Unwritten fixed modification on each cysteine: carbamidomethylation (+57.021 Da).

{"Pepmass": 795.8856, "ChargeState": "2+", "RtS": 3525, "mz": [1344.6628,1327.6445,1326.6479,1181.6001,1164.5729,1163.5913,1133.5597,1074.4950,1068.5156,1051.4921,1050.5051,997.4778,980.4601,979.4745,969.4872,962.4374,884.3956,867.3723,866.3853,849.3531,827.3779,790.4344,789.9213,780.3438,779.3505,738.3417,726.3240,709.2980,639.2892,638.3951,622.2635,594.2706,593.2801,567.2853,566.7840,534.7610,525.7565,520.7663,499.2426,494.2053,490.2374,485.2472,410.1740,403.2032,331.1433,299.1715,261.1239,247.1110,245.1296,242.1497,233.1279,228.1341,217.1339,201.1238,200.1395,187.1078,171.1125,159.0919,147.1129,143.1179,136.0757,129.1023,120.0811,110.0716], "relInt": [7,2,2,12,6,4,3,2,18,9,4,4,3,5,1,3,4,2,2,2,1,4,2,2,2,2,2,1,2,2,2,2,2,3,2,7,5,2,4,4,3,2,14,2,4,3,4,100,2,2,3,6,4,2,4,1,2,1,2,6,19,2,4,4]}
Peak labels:
247.11	y2 +PM
410.17	y3 +Y
242.15	b2 +QL
639.29	b5 +EMH
726.32	b6 +S
884.40	b8 +AS
997.48	b9 +L
499.24	b9 2+
1068.52	b10 +A
534.76	b10 2+
1181.60	b11 +I
1344.66	b12 +Y
622.26	b5-NH3
709.30	b6-NH3
779.35	b7-H2O
866.39	b8-H2O
867.37	b8-NH3
979.47	b9-H2O
980.46	b9-NH3
490.24	b9-H2O 2+
1050.51	b10-H2O
1051.49	b10-NH3
525.76	b10-H2O 2+
1163.59	b11-H2O
1164.57	b11-NH3
1326.65	b12-H2O
1327.64	b12-NH3
969.49	a9
201.12	internal SL
233.13	internal YP-CO
261.12	internal YP
110.07	H immonium
136.08	Y immonium
Best hit: QLEMHSASLAIYPM (confident, 99%)
Matched intensity: 76%
Bonds covered: 8 of 13
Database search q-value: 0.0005
Species: Psylliodes chrysocephalus
Neutral mass: 1589.757 Da
Cleavage: one end was not made by the enzyme

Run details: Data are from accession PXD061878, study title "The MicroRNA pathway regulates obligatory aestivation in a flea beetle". The sample is from Psylliodes chrysocephalus. Conditions of this sample: material: whole body, adult females (pool of 4). Digestion was done with trypsin. Note that the data were acquired on Q Exactive with HCD fragmentation.